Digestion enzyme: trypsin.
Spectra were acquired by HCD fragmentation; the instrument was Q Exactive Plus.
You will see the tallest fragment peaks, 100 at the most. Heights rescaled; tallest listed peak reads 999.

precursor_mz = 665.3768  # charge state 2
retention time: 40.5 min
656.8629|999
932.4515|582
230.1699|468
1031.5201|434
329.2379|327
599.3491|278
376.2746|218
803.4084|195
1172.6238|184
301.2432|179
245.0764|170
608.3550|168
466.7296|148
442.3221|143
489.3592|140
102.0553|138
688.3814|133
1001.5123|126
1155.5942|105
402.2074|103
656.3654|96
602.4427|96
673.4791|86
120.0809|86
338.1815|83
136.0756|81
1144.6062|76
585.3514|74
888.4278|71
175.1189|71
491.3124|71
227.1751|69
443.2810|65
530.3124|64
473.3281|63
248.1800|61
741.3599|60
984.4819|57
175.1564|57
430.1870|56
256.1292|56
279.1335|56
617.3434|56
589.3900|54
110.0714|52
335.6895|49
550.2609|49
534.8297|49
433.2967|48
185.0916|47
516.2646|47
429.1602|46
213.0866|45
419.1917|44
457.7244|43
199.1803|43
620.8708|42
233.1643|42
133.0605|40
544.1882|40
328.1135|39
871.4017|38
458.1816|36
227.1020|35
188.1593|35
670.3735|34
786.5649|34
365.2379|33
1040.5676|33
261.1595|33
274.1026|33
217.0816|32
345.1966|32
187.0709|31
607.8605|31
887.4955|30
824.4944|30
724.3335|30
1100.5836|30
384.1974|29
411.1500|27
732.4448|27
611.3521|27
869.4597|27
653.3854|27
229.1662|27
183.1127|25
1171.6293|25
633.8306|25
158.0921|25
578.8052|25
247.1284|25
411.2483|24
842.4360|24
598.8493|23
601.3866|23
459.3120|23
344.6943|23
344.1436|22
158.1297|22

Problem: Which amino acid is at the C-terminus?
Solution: Residue: lysine (K).

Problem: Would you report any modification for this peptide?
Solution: Yes. Modification entry: a TMT 6/10/11-plex tag on K10.

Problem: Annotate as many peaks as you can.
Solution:
a2+: 185.0916
b2+: 213.0866
cleaved tag: 230.1699
b3+: 328.1135
y1+: 376.2746
b4-H2O+: 411.1500
b4+: 429.1602
y2+: 489.3592
b5+: 544.1882
y9-NH3++: 599.3491
y3+: 602.4427
y9++: 607.8605
parent-H2O++: 656.3654
parent-NH3++: 656.8629
y4+: 673.4791
y5+: 786.5649

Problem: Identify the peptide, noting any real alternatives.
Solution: DPDTDLALLK[TMT6plex] 0.99

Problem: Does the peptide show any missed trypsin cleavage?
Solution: Zero missed sites.